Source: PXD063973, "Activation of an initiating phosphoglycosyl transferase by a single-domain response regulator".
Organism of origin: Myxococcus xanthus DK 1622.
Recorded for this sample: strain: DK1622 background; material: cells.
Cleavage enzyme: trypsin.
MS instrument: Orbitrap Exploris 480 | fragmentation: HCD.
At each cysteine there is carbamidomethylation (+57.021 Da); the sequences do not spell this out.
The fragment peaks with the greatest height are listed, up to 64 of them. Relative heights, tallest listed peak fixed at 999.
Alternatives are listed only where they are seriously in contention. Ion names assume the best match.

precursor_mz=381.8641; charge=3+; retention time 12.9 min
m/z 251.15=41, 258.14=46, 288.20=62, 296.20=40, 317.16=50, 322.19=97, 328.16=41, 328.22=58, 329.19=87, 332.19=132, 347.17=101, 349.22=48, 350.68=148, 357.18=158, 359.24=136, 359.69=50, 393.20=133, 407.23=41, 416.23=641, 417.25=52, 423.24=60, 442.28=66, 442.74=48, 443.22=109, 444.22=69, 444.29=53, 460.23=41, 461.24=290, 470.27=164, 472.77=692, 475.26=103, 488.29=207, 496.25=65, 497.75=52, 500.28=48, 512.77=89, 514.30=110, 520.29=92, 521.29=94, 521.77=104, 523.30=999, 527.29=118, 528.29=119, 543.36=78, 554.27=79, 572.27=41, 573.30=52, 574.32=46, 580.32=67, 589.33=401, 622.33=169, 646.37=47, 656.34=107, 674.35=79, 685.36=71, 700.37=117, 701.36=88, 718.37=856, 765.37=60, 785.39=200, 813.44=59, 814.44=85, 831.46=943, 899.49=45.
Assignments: 347.17 (y3); 475.26 (y4); 622.33 (y5); 785.39 (y6); 393.20 (y6++); 442.74 (y7++); 521.77 (y9++); 512.77 (y9-H2O++)
Best candidate: TGTVYFKDGR (90%)
Mods: none
Theoretical neutral mass: 1142.5720 Da
Neutral mass: 1142.570 Da
Stretches of unproven order: G2-T3, D8-R10